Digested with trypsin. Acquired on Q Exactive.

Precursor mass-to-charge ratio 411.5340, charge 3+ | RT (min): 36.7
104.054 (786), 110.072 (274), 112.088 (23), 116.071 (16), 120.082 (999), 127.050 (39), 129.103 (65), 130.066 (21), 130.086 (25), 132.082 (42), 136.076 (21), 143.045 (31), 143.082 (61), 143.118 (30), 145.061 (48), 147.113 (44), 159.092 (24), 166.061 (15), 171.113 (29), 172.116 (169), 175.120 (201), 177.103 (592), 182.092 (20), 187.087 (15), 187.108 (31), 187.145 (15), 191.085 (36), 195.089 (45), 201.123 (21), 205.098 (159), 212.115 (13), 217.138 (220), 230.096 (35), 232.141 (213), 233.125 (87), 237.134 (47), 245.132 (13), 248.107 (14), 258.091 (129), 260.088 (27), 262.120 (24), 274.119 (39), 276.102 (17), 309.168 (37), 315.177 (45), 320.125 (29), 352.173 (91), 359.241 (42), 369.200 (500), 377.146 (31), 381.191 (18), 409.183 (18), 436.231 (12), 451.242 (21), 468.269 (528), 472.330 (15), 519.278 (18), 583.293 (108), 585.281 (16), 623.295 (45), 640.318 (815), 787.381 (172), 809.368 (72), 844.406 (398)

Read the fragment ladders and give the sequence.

For precursor m/z 411.5340 and charge 3+: neutral mass 1231.580 Da.

y-ion series, C-terminus onward, starting at 19.018 (water plus a proton):
y1 175.120: +156.102 = R
y2 232.141: +57.021 = G
y3 369.200: +137.059 = H
y4 468.269: +99.069 = V
y5 583.293: +115.024 = D
y6 640.318: +57.025 = G
y7 787.381: +147.063 = F
y8 844.406: +57.025 = G
Interval from the last y ion to the full peptide (MH+): 388.18 = a gap, not read here

b series, N-terminal end first, starting from the mass of a proton (1.007):
b2 145.061: +144.054 = perhaps G + S (order unknown)
b3 276.102: +131.041 = M

Joining the ladders at b 276.102 and y 844.406: 113.09 = L/I

Together the steps give [gap 144.054]MLGFGDVHGR, with each open stretch written as its mass. Mass does not tell L from I, so L stands for either.

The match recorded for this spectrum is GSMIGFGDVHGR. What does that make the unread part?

144.054 = GS (calculated 144.053)
Total: 1231.577 Da calculated, 1231.580 Da from the precursor.

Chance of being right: 99%
Fragment matches: immonium M 104.054, immonium H 110.072, immonium R-NH3 112.088, immonium F 120.082, b2-H2O 127.050, int. IG-CO 143.118, b2 145.061, int. IG 171.113, y1 175.120, int. GF-CO 177.103, int. HG 195.089, int. GF 205.098, int. MI-CO 217.138, y2 232.141, int. VH 237.134, int. MI 245.132, a3 248.107, b3-H2O 258.091, int. GFG 262.120, b3 276.102, int. FGD 320.125, y3-NH3 352.173, y3 369.200, int. GFGD 377.146, int. GDVH 409.183, y4-NH3 451.242, y4 468.269, y5 583.293, y6-NH3 623.295, y6 640.318, y7 787.381, y8 844.406